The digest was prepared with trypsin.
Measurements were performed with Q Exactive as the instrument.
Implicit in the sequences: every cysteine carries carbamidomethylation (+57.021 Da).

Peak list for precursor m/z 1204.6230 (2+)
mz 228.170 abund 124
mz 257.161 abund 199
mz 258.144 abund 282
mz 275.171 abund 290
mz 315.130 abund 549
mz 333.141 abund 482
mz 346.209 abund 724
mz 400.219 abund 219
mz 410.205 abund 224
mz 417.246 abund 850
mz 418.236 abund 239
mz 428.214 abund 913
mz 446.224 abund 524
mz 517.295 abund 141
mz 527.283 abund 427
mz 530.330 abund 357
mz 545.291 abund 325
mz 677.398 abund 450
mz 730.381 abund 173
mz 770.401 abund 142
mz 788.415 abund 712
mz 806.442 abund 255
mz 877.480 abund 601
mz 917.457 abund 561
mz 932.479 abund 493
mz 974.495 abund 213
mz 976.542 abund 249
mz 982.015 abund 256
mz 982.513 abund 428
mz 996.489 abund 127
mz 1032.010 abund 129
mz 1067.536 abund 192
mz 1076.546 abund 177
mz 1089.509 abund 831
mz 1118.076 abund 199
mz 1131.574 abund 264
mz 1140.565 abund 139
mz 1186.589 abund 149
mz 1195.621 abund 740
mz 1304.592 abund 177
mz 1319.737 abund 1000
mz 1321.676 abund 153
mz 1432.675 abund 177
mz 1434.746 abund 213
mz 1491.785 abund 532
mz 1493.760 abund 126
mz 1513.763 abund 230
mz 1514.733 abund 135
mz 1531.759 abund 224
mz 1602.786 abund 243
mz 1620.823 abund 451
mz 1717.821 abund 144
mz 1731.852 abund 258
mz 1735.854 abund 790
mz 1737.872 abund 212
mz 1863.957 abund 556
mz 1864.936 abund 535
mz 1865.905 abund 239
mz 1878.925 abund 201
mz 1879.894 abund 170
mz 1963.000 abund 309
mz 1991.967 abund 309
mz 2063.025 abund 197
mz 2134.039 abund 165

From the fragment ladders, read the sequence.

The precursor m/z of 1204.6230 at charge 2+ translates to a neutral mass of 2407.231 Da.

y series, reading in from the C-terminus, initial value water plus a proton (19.018):
y2 275.171: +256.153 = a gap that fits K + Q (order open)
y3 346.209: +71.038 = A
y4 417.246: +71.037 = A
y5 530.330: +113.084 = L/I
y6 677.398: +147.068 = F
y7 806.442: +129.044 = E
y8 877.480: +71.038 = A
y9 976.542: +99.062 = V
y(n) 1319.737: +343.195 = residues not identified by this step
y(n) 1434.746: +115.009 = D
y(n) 1491.785: +57.039 = G
y(n) 1620.823: +129.038 = E
y(n) 1735.854: +115.031 = D
y(n) 1863.957: +128.103 = K
Last y ion to whole peptide (MH+): 544.28 = residues not identified by this step

With a proton (1.007) as the starting point, the b ladder from the N-terminus reads:
b(n) 333.141: +332.134 = residues not identified by this step
b(n) 446.224: +113.083 = L/I
b(n) 545.291: +99.067 = V
b(n) 788.415: +243.124 = a gap that fits D + K, or R + S (order open)
b(n) 917.457: +129.042 = E
b(n) 974.495: +57.038 = G
b(n) 1089.509: +115.014 = D
b(n) 1304.592: +215.083 = a gap that fits N + T, or Q + S (order open)
b(n) 1432.675: +128.083 = K
b(n) 1531.759: +99.084 = V
b(n) 1602.786: +71.027 = A
b(n) 1991.967: +389.181 = residues not identified by this step
b(n) 2134.039: +142.072 = tentatively A + A
From the last b ion to the whole peptide (MH+ - H2O): 256.19 = tentatively K + K

These singly charged ions give only part of the sequence: [332.134]LVKDEGD[215.083]KVAEFLAA[256.153]. Leu and Ile weigh the same, so both are written L.

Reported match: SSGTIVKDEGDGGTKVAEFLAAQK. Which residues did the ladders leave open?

332.134 = SSGT (calculated 332.133)
215.083 = GGT (calculated 215.091)
256.153 = QK (calculated 256.154)
Whole peptide: calculated 2407.223 Da, measured 2407.231.

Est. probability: 99%
Peaks accounted for:
275.171: y(2) +QK
346.209: y(3) +A
417.246: y(4) +A
530.330: y(5) +L
677.398: y(6) +F
806.442: y(7) +E
877.480: y(8) +A
976.542: y(9) +V
1319.737: y(13)
1434.746: y(14) +D
1491.785: y(15) +G
1620.823: y(16) +E
1735.854: y(17) +D
1863.957: y(18) +K
932.479: y(18)^2+
1963.000: y(19) +V
982.015: y(19)^2+
333.141: b(4)
446.224: b(5) +I
545.291: b(6) +V
788.415: b(8) +KD
917.457: b(9) +E
974.495: b(10) +G
1089.509: b(11) +D
1304.592: b(14) +GGT
1432.675: b(15) +K
1531.759: b(16) +V
1602.786: b(17) +A
1731.852: b(18) +E
1878.925: b(19) +F
1991.967: b(20) +L
996.489: b(20)^2+
2063.025: b(21) +A
1032.010: b(21)^2+
2134.039: b(22) +A
1067.536: b(22)^2+
1131.574: b(23)^2+ +Q
257.161: y(2)-H2O
258.144: y(2)-NH3
400.219: y(4)-NH3
1717.821: y(17)-H2O
315.130: b(4)-H2O
428.214: b(5)-H2O
527.283: b(6)-H2O
770.401: b(8)-H2O
1513.763: b(16)-H2O
1514.733: b(16)-NH3
517.295: a(6)
1195.621: precursor-H2O^2+
228.170: int VK
982.513: y(19)^2+ isotope